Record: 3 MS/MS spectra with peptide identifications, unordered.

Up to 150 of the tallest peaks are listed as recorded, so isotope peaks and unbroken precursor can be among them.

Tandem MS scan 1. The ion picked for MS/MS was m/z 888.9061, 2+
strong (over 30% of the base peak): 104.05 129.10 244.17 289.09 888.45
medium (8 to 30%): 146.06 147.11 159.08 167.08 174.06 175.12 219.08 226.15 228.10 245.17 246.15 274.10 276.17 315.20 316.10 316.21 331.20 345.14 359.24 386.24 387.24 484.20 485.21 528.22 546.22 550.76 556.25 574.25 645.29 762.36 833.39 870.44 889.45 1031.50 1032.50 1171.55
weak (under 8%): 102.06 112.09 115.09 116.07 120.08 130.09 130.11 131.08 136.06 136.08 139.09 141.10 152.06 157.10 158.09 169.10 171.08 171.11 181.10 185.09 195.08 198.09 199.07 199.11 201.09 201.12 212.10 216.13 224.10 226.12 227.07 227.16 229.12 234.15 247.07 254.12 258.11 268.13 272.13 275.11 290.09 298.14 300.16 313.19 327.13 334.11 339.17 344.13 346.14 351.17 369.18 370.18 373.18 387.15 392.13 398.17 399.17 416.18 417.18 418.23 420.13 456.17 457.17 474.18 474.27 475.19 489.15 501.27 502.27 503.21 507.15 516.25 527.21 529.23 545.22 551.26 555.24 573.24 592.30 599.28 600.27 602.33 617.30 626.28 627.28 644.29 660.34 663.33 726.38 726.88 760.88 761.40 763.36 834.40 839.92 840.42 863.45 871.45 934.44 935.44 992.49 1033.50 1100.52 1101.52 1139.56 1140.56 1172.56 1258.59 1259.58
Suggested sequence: SAS(+79.97)PSKFESLASSSPSK (high, 85%); else S(+79.97)ASPSKFESLASSSPSK (very low, 5%)
Localization is not certain.
Explained intensity: 15%
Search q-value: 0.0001
From protein: AMI1 protein (eat-3, Q7SDY4)
Ion assignments under the best match:
129.10 y1-H2O
147.11 y1
331.20 y3
228.10 b3-H3PO4
159.08 b2
130.09 y1-NH3
839.92 precursor-H3PO4²⁺
120.08 imm. F
840.42 precursor-H3PO4²⁺ 13C
313.19 y3-H2O
234.15 y2
1139.56 y11
726.88 y14²⁺ 13C
216.13 y2-H2O
418.23 y4
760.88 y15-H3PO4²⁺
592.30 y6
726.38 y14²⁺
663.33 y7
992.49 y10
863.45 y9
102.06 imm. E
130.11 y1-H2O 13C
1140.56 y11 13C
131.08 a2

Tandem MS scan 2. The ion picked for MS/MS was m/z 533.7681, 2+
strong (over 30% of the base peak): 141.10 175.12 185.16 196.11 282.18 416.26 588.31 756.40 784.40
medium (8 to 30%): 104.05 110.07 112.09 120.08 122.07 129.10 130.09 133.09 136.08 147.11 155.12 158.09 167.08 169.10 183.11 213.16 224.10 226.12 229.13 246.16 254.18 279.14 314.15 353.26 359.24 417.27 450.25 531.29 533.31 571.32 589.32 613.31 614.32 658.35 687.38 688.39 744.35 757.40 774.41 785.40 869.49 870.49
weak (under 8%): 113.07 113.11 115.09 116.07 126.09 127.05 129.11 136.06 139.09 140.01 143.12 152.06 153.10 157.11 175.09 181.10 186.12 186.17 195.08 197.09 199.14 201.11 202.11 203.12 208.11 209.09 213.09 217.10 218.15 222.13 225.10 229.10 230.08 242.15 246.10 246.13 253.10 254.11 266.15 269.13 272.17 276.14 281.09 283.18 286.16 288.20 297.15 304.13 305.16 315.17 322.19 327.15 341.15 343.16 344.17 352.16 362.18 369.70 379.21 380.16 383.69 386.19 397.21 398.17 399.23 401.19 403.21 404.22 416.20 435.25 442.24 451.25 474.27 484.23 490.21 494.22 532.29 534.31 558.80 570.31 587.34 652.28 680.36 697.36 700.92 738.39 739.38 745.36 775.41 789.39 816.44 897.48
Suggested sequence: VLS(+79.97)VGDGIAR (very high, 99%)
Explained intensity: 51%
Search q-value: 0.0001
From protein: ATP synthase subunit alpha, mitochondrial (atp-1, P37211)
Ion assignments:
588.31 y6
416.26 y4
185.16 a2
756.40 y8-H3PO4
175.12 y1
282.18 b3-H3PO4
589.32 y6 13C
687.38 y7
757.40 y8-H3PO4 13C
869.49 y9-H3PO4
213.16 b2
531.29 y5
359.24 y3
246.16 y2
158.09 y1-NH3
417.27 y4 13C
229.13 y2-NH3
870.49 y9-H3PO4 13C
112.09 imm. R-NH3
688.39 y7 13C
435.25 y9-H3PO4²⁺
380.16 b3
186.17 a2 13C
283.18 b3-H3PO4 13C
399.23 y4-NH3
570.31 y6-H2O
253.10 internal-LS(+79.97)-CO
129.11 imm. R
532.29 y5 13C
157.11 y1-H2O
343.16 internal-GDGI
484.23 y9²⁺
230.08 internal-GDG
242.15 internal-GIA
281.09 internal-LS(+79.97)
266.15 y5²⁺
352.16 a3

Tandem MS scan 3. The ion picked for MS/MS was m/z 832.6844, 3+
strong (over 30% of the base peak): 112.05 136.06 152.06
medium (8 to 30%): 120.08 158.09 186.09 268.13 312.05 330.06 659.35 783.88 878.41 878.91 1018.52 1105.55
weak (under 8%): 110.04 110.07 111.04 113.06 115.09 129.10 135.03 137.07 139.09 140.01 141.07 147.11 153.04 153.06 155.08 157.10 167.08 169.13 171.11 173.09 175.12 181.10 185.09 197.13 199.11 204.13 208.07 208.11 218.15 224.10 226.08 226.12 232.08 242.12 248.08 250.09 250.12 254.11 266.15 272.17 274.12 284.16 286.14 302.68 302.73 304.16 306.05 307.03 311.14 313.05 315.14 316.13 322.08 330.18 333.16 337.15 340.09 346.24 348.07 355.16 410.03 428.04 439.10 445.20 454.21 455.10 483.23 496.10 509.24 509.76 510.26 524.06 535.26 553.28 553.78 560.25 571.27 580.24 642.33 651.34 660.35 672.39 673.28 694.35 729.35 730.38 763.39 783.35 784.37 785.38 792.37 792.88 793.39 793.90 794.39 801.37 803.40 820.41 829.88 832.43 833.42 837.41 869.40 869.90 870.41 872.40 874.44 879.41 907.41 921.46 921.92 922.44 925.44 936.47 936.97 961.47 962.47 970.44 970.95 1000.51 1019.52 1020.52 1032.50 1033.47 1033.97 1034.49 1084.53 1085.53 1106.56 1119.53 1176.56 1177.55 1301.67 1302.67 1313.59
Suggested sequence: NAFGS(+79.97)PSPGSGSGHGSASGSAPGSATAR (high, 90%)
Explained intensity: 20%
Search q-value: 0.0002
From protein: Nonsense-mediated mRNA decay factor (NCU00415, Q7RYP7)
Ion assignments:
120.08 imm. F
659.35 y7
158.09 a2
878.41 y21²⁺
186.09 b2
878.91 y21²⁺ 13C
333.16 b3
961.47 y11
1176.56 y14
175.12 y1
869.40 y21-H2O²⁺
660.35 y7 13C
879.41 y21²⁺ 13C2
110.07 imm. H
1033.47 y25-H3PO4²⁺
874.44 y10
801.37 y19²⁺
1032.50 y12
869.90 y21-H2O²⁺ 13C
730.38 y8
970.44 y23²⁺
970.95 y23²⁺ 13C
1033.97 y25-H3PO4²⁺ 13C
1119.53 y13
330.18 y7²⁺
921.92 y22²⁺
316.13 b3-NH3
829.88 y20²⁺
315.14 b3-H2O
729.35 y17²⁺
792.37 y19-H2O²⁺
642.33 y7-NH3
870.41 y21-H2O²⁺ 13C2

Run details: The sample material stems from Neurospora crassa. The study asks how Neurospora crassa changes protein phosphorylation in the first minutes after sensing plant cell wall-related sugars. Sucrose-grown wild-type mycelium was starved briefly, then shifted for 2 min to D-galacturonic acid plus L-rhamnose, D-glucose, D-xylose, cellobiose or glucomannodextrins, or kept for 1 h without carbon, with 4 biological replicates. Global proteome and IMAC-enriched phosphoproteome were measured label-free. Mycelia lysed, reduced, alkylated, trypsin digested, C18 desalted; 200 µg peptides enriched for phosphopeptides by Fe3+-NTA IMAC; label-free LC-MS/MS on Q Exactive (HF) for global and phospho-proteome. The enzyme used for digestion was trypsin.